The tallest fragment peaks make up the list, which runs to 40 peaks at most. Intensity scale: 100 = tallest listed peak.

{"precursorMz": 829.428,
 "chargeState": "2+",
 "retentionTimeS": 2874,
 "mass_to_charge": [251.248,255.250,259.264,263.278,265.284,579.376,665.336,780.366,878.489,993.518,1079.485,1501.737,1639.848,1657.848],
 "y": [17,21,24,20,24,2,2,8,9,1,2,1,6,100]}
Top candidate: (tmtpro)-SASDDPSDQK(tmtpro)
Probability: 0.90
Modified residues: a TMTpro tag on the N-terminus and a TMTpro tag on K10
Chemical formula: C56[13C]14H114N14[15N]4O27
Intensity explained: 52%
Backbone bonds with an ion: 3 of 9
Observed mass: 1656.841 Da
Residues the ladder does not order: S1-D4, P6-D8, Q9-K10
Annotation: y2 at 579.376 | b4 at 665.336 | b5 at 780.366 | y5 at 878.489 | y6 at 993.518 | b8 at 1079.485 | parent at 1657.848

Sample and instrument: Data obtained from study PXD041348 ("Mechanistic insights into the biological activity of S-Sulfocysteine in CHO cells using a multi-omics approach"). The biological source of the sample is Cricetulus griseus. Conditions of this sample: run type: fraction series; strain: CHO-K1 GS; material: cells; extract: tryptic peptides, high pH reversed-phase fraction; fraction: fraction 1. The sample was digested using trypsin. Instrument for these spectra: timsTOF Pro.